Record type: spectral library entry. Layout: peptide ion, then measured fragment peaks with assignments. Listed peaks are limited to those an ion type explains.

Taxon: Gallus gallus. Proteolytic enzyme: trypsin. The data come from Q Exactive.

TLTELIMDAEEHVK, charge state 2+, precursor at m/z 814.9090
	110.072 | 0.451 <immonium H>
	147.113 | 0.309 <y1>
	215.138 | 0.773 <b2>
	298.175 | 0.255 <b3-18>
	326.171 | 0.220 <int. LTE-18>
	344.179 | 0.518 <int. LTE>
	383.239 | 0.254 <y3>
	427.219 | 0.372 <b4-18>
	445.230 | 0.227 <b4>
	540.303 | 0.245 <b5-18>
	827.390 | 0.411 <y7>
	958.428 | 1.000 <y8>
	1071.514 | 0.824 <y9>
	1184.595 | 0.346 <y10>
	1414.694 | 0.301 <y12>
Confidence: highly likely, 90%

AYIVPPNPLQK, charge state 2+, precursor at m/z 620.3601
	136.076 | 0.318 <immonium Y>
	207.113 | 0.330 <a2>
	235.108 | 0.708 <b2>
	309.155 | 0.086 <int. PPN>
	348.192 | 0.329 <b3>
	397.232 | 0.215 <y7^2>
	485.304 | 0.170 <y4>
	519.295 | 0.061 <int. PPNPL>
	647.352 | 0.068 <int. PPNPLQ>
	696.405 | 0.141 <y6>
	793.457 | 1.000 <y7>
	892.529 | 0.094 <y8>
Confidence: almost certain, 99%

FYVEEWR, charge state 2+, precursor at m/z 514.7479
	120.081 | 1.000 <immonium F>
	136.076 | 0.562 <immonium Y>
	175.116 | 0.219 <y1>
	201.122 | 0.461 <int. VE-28>
	229.118 | 0.102 <int. VE>
	283.144 | 0.359 <a2>
	311.139 | 0.078 <b2>
	361.198 | 0.186 <y2>
	490.243 | 0.082 <y3>
	619.284 | 0.199 <y4>
	718.350 | 0.411 <y5>
	881.414 | 0.136 <y6>
Confidence: almost certain, 99%

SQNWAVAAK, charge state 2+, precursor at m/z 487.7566
	159.090 | 0.269 <immonium W>
	216.102 | 1.000 <b2>
	218.154 | 0.322 <y2>
	289.185 | 0.696 <y3>
	388.254 | 0.408 <y4>
	459.290 | 0.468 <y5>
	645.371 | 0.287 <y6>
	759.413 | 0.629 <y7>
Confidence: almost certain, 99%